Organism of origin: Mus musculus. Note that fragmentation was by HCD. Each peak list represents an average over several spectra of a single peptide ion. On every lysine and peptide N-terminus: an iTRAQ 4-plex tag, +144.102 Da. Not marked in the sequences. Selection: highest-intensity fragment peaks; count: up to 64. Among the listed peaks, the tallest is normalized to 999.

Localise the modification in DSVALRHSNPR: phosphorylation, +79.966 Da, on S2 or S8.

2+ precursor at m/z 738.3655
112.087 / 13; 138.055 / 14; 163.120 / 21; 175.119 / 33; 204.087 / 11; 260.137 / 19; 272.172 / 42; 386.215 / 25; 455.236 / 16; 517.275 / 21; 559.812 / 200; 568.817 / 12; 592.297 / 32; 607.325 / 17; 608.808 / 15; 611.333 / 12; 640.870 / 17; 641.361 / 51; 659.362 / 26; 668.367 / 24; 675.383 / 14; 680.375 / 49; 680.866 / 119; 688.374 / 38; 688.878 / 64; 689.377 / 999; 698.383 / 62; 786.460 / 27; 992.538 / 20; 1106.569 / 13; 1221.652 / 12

The site turns out to be S8: DSVALRHS(+79.97)NPR. S8 accounts for b4 at 517.275 and b6 at 786.460, which S2 cannot do.

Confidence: confident
Ions assigned: {"p-H3PO4++": 689.377, "y10-H3PO4++": 559.812, "y2": 272.172, "y1": 175.119, "y5-H3PO4": 592.297, "b6": 786.460, "y3": 386.215, "b4": 517.275, "b8-H3PO4": 992.538, "b1": 260.137, "y4-H3PO4": 455.236, "y10++": 608.808, "imm(R-NH3)": 112.087}